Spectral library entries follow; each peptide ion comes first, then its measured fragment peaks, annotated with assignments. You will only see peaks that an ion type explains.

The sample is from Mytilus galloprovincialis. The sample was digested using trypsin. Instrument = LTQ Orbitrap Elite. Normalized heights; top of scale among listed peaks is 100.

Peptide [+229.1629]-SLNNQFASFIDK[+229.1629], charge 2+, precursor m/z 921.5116
120.081 = 8 (imm F)
230.170 = 100 (whole tag)
289.206 = 11 (a1)
317.202 = 34 (b1)
376.276 = 61 (y1)
402.291 = 14 (a2)
430.286 = 19 (b2)
491.302 = 19 (y2)
516.332 = 5 (a3)
544.328 = 24 (b3)
604.387 = 11 (y3)
630.375 = 10 (a4)
658.370 = 26 (b4)
751.455 = 11 (y4)
758.433 = 17 (a5)
769.398 = 6 (b5-NH3)
786.430 = 39 (b5)
838.485 = 30 (y5)
905.502 = 9 (a6)
909.518 = 22 (y6)
916.471 = 6 (b6-NH3)
933.503 = 22 (b6)
1004.537 = 18 (b7)
1056.591 = 13 (y7)
1063.571 = 6 (a8)
1091.558 = 29 (b8)
1280.676 = 4 (y9-H2O)
1298.694 = 7 (y9)
1466.733 = 13 (b11)
Match probability: 0.99

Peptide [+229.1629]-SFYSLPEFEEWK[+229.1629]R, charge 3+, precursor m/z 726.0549
120.081 = 30 (imm F)
136.076 = 22 (imm Y)
175.119 = 27 (y1)
230.170 = 78 (whole tag)
289.208 = 10 (a1)
317.202 = 14 (b1)
436.275 = 10 (a2)
464.272 = 16 (b2)
627.333 = 40 (b3)
696.353 = 20 (b4-H2O)
714.366 = 91 (b4)
827.448 = 36 (b5)
976.536 = 17 (y5)
1123.604 = 16 (y6)
1329.645 = 14 (b9)
1332.673 = 24 (y8-NH3)
1349.702 = 100 (y8)
Match probability: 0.99

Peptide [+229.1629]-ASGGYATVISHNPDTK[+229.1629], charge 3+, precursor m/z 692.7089
110.071 = 54 (imm H)
136.076 = 8 (imm Y)
197.104 = 3 (internal SH-CO)
201.124 = 2 (internal TV)
207.088 = 6 (internal SH-H2O)
224.115 = 2 (internal HN-CO)
225.098 = 13 (internal SH)
230.170 = 26 (whole tag)
252.109 = 11 (internal HN)
273.213 = 3 (a1)
301.206 = 5 (b1)
339.141 = 4 (internal SHN)
376.276 = 12 (y1)
388.239 = 3 (b2)
459.316 = 2 (y2-H2O)
477.324 = 36 (y2)
502.283 = 15 (b4)
575.325 = 3 (y3-NH3)
592.349 = 10 (y3)
637.352 = 11 (a5)
665.346 = 41 (b5)
671.392 = 3 (y4-H2O)
689.404 = 100 (y4)
708.388 = 5 (a6)
736.383 = 53 (b6)
786.424 = 6 (y5-NH3)
803.446 = 32 (y5)
809.434 = 13 (a7)
819.419 = 37 (b7-H2O)
836.429 = 2 (y14-NH3 2+)
837.431 = 81 (b7)
908.504 = 9 (a8)
918.488 = 14 (b8-H2O)
936.500 = 57 (b8)
940.503 = 5 (y6)
1021.590 = 2 (a9)
1027.544 = 6 (y7)
1049.584 = 26 (b9)
1108.618 = 3 (a10)
1118.609 = 11 (b10-H2O)
1136.614 = 26 (b10)
Match probability: 0.99